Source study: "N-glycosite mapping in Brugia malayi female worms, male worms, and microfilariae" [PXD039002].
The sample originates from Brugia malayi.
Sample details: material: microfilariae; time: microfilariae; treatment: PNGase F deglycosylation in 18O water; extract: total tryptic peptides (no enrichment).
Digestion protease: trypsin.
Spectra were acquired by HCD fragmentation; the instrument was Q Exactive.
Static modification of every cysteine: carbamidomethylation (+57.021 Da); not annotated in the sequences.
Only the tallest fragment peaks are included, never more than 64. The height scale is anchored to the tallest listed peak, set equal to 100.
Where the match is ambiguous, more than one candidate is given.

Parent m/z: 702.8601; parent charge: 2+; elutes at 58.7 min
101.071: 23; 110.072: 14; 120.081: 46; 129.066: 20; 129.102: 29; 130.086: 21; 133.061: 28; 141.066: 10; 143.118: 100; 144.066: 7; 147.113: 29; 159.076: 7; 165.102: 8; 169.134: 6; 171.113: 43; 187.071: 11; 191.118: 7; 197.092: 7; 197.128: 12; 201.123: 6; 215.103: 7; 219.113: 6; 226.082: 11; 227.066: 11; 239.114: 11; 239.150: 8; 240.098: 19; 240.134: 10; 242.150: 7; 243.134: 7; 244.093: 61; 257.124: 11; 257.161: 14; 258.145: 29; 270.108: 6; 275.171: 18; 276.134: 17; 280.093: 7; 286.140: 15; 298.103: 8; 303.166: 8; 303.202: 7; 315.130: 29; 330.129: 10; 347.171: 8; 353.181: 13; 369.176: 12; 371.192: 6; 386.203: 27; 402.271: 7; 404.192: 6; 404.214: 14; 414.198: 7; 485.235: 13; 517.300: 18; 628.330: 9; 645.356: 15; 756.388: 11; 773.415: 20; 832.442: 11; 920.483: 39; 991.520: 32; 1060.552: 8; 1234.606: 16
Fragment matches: 147.113 y1 +K, 275.171 y2 +Q, 404.214 y3 +E, 517.300 y4 +L, 645.356 y5 +Q, 773.415 y6 +Q, 920.483 y7 +F, 991.520 y8 +A, 1234.606 y10 +DQ, 171.113 b2 +AV, 286.140 b3 +D, 414.198 b4 +Q, 485.235 b5 +A, 129.102 y1-H2O, 130.086 y1-NH3, 257.161 y2-H2O, 386.203 y3-H2O, 628.330 y5-NH3, 756.388 y6-NH3, 143.118 a2, 258.145 a3, 191.118 int. AF-CO, 215.103 int. VD, 219.113 int. AF, 242.150 int. QL, 243.134 int. LE, 244.093 int. DQ, 257.124 int. QQ, 276.134 int. FQ, 315.130 int. DQA, 347.171 int. QAF, 353.181 int. QLE-H2O, 371.192 int. QLE, 404.192 int. FQQ, 101.071 imm. Q, 120.081 imm. F
Best match: AVDQAFQQLEQK
ID confidence: 0.99
Modified residues: none; Formula: C61H97N17O21; Mass error: +0.8 ppm; Share of listed intensity explained: 73%; Bonds covered: 10 of 11; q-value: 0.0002; Protein match: Receptor expression-enhancing protein (Bm4457, A0A0K0JER4); Precursor neutral mass: 1403.706 Da; Stretches of unproven order: A1-V2